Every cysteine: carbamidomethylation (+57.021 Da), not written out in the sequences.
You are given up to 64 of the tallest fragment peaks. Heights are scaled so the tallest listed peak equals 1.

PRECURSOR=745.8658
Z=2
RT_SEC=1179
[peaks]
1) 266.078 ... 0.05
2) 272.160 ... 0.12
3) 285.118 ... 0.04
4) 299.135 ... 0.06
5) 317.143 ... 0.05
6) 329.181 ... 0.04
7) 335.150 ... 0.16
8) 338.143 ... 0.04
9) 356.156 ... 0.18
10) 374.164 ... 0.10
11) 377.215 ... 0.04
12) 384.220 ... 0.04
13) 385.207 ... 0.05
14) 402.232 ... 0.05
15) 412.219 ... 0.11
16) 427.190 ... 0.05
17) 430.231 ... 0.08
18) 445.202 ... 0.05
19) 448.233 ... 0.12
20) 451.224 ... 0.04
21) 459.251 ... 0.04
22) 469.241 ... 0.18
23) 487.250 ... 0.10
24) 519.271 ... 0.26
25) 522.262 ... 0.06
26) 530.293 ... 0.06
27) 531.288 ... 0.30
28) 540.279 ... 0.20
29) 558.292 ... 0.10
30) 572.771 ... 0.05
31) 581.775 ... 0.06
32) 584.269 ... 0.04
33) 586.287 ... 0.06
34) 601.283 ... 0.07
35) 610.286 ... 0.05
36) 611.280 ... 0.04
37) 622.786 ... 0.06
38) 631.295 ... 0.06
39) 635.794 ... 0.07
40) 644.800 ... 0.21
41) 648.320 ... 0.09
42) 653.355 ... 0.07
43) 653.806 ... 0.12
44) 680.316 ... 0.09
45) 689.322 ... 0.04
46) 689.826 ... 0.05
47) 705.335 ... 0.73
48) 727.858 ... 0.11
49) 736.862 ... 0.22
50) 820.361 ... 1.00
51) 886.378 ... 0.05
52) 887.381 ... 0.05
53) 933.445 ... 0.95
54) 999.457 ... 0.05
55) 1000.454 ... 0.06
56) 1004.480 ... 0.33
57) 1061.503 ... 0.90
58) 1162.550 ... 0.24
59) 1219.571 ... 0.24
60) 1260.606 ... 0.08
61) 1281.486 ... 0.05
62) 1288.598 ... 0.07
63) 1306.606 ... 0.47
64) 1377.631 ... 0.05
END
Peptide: LASGTGALDGEALCR - high
Modified residues: only the fixed ones
Chemical formula: C60H103N19O23S
Mass error: -1.6 ppm
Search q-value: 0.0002
Protein match: Response regulator/GGDEF domain protein (MXAN_5340, Q1D1I3)
Specificity: one end was not made by the enzyme
Fragment annotation: 335.150 [y2]; 448.233 [y3]; 519.271 [y4]; 705.335 [y6]; 820.361 [y7]; 933.445 [y8]; 1004.480 [y9]; 1061.503 [y10]; 1162.550 [y11]; 581.775 [y11²⁺]; 1219.571 [y12]; 610.286 [y12²⁺]; 1306.606 [y13]; 653.806 [y13²⁺]; 1377.631 [y14]; 689.322 [y14²⁺]; 272.160 [b3]; 329.181 [b4]; 430.231 [b5]; 487.250 [b6]; 558.292 [b7]; 572.771 [y11-H2O²⁺]; 601.283 [y12-H2O²⁺]; 1288.598 [y13-H2O]; 644.800 [y13-H2O²⁺]; 680.316 [y14-H2O²⁺]; 412.219 [b5-H2O]; 469.241 [b6-H2O]; 540.279 [b7-H2O]; 653.355 [b8-H2O]; 402.232 [a5]; 530.293 [a7]; 736.862 [p-H2O²⁺]; 317.143 [int(ASGT)]; 689.826 [y14²⁺ M+1]

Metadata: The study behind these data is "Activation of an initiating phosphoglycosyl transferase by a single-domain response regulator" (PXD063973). Taxon: Myxococcus xanthus DK 1622. Sample conditions: strain: DK1622 background; material: cells. Peptides were generated by digestion with trypsin. Instrument: Orbitrap Exploris 480, HCD.